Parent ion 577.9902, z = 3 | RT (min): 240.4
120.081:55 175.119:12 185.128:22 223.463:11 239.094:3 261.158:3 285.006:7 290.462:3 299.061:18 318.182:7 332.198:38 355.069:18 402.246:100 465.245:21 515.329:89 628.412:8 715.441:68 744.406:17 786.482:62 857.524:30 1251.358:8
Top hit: IAFIGAGNMAASLIGGLR - almost certain, 99%
Chemical formula: C77H130N22O21S; Calculated monoisotopic mass: 1730.9502 Da; Mass error: -0.8 ppm; Share of listed intensity explained: 85%; Cleavages seen: 10 of 17; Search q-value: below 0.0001; Protein match: Pyrroline-5-carboxylate reductase (proI, Q88CT5); Protein positions: 6-23; Species: Pseudomonas putida; Measured neutral mass: 1730.949 Da; Order taken from the database: I1-A2, I4-N8, G15-L17
Assigned peaks: 175.119 = y1; 402.246 = y4; 515.329 = y5; 628.412 = y6; 715.441 = y7; 786.482 = y8; 857.524 = y9; 185.128 = b2; 332.198 = b3; 744.406 = b8; 261.158 = FI internal; 318.182 = FIG internal; 120.081 = imm. F

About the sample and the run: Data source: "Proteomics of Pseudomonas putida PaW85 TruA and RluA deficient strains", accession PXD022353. The sample comes from Pseudomonas putida KT2440. The sample: strain: PaW85 (KT2440 isogenic); material: whole cells; genotype: wild type; medium: M9 glucose + casamino acids; time: mid-log phase. The proteins had been digested by trypsin. Recorded on LTQ Orbitrap XL.